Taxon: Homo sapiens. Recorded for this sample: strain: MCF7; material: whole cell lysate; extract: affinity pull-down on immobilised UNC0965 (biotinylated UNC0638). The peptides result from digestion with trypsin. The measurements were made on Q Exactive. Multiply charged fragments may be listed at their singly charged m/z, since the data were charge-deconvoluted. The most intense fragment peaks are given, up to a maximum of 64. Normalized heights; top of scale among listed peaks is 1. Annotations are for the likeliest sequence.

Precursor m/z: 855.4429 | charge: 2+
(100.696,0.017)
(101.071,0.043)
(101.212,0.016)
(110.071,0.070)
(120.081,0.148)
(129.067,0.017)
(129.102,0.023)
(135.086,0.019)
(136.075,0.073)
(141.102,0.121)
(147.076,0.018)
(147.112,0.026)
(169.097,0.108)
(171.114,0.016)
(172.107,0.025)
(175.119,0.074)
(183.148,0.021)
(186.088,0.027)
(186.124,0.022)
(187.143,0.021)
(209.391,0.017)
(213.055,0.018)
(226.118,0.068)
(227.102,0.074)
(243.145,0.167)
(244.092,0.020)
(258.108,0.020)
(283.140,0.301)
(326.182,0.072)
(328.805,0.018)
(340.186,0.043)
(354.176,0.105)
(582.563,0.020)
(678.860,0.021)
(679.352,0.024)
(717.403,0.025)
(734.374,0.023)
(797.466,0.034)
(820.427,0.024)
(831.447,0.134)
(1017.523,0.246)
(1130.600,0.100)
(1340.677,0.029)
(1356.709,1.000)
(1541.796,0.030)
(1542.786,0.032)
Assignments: 101.071 Imm-Q; 141.102 a2; 169.097 b2; 175.119 y1; 186.088 internal GQ; 226.118 b3; 227.102 internal PE; 283.140 internal PGQ; 326.182 a4; 340.186 internal PEL; 354.176 b4; 678.860 y12++; 717.403 y7; 734.374 y13-NH3++; 831.447 y8; 1017.523 y9; 1130.600 y10; 1356.709 y12; 1541.796 y14
Peptide matches:
  APGQPELWNALLAACR (confidence 0.99)
Mods: none; Error: -0.4 ppm; Explained intensity: 73%; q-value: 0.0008; Source protein: tRNA endonuclease ANKZF1 (ANKZF1, Q9H8Y5); Residues: 488-503; Taxon: Homo sapiens; Precursor neutral mass: 1708.871 Da